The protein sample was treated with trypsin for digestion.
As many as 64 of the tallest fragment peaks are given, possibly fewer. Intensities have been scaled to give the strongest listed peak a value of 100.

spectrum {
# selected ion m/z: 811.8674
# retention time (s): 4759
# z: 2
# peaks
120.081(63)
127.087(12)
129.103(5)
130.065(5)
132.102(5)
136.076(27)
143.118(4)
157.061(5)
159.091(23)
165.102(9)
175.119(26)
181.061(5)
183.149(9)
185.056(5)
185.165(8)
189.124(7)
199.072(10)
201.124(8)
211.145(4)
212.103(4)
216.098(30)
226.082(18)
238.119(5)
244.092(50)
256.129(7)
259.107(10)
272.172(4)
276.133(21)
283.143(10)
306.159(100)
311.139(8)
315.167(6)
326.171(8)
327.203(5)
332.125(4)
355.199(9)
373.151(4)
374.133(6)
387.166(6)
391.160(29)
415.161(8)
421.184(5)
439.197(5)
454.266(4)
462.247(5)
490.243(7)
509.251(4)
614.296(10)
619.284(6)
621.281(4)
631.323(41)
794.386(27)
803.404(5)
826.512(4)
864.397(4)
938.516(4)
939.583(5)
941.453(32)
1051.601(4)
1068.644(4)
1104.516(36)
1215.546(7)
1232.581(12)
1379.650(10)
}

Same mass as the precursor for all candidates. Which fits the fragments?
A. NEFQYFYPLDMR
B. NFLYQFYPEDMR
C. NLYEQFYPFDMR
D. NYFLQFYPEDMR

Answer: A
Matched b and y ions by option: 11 for A, 3 for B, 3 for C and 3 for D.

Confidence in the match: very high, 99%
Marked peaks:
120.081 immonium F
136.076 immonium Y
175.119 y1
183.149 internal PL-CO
211.145 internal PL
216.098 a2
226.082 b2-H2O
244.092 b2
276.133 internal FQ
283.143 internal YF-CO
306.159 y2
311.139 internal YF
326.171 internal PLD
373.151 b3-H2O
374.133 b3-NH3
391.160 b3
421.184 y3
439.197 internal FQY
614.296 y5-NH3
631.323 y5
794.386 y6
941.453 y7
1104.516 y8
1215.546 y9-NH3
1232.581 y9
1379.650 y10